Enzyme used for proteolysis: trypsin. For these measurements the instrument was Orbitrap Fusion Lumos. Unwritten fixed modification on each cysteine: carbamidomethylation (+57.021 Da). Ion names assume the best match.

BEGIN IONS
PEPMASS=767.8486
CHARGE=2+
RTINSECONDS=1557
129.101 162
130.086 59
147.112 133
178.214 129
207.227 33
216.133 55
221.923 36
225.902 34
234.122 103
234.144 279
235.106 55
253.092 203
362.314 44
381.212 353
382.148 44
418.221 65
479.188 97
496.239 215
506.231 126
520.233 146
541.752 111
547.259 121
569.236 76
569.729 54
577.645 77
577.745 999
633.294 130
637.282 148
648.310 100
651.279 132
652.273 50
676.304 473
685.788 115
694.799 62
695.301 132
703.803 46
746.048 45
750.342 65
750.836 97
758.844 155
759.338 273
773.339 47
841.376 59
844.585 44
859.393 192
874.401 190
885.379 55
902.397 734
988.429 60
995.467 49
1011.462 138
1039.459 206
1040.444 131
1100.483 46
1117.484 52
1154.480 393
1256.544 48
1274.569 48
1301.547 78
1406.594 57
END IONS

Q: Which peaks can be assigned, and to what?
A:
  147.112 y1 +K
  234.144 y2 +S
  381.212 y3 +F
  496.239 y4 +D
  633.294 y5 +H
  859.393 y7 +PE
  988.429 y8 +E
  1117.484 y9 +E
  637.282 y10^2 +R
  418.221 b3 +NFR
  547.259 b4 +E
  676.304 b5 +E
  902.397 b7 +PE
  1039.459 b8 +H
  520.233 b8^2
  1154.480 b9 +D
  577.745 b9^2
  1301.547 b10 +F
  651.279 b10^2
  694.799 b11^2 +S
  129.101 y1-H2O
  130.086 y1-NH3
  216.133 y2-H2O
  841.376 y7-H2O
  1256.544 y10-NH3
  885.379 b7-NH3
  569.236 b9-NH3^2
  685.788 b11-H2O^2
  234.122 a2
  648.310 a5
  874.401 a7
  1011.462 a8
  758.844 prec-H2O^2
  759.338 prec-NH3^2
  235.106 FS internal
  253.092 HD internal
  479.188 PEHD internal

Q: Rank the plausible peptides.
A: NFREEPEHDFSK
Chance of being right: 0.99